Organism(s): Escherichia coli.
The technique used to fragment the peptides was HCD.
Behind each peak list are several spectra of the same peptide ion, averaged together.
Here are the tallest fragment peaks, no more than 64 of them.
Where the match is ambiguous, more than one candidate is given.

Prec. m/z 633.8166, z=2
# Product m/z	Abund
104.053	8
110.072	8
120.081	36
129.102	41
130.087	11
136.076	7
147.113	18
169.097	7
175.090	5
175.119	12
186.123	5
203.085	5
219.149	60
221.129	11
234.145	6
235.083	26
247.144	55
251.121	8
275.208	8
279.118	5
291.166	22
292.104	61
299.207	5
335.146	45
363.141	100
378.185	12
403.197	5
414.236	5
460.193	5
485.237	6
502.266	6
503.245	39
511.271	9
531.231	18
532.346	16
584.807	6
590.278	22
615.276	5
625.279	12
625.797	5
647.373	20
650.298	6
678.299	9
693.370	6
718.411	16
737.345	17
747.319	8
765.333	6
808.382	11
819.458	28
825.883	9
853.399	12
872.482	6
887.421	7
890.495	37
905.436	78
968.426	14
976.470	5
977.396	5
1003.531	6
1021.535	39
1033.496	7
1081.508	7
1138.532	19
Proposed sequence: KGIDC(cam)SGFVQR (0.90)
Chemical formula: C53H87N17O17S; Calculated mass: 1265.6187 Da
Ion assignments: imm(F) 120.081, b(2)-NH3 169.097, y(1) 175.119, b(2) 186.123, b(3) 299.207, b(4) 414.236, y(6) 693.370, y(7) 853.399, y(8) 968.426, y(9) 1081.508, y(10) 1138.532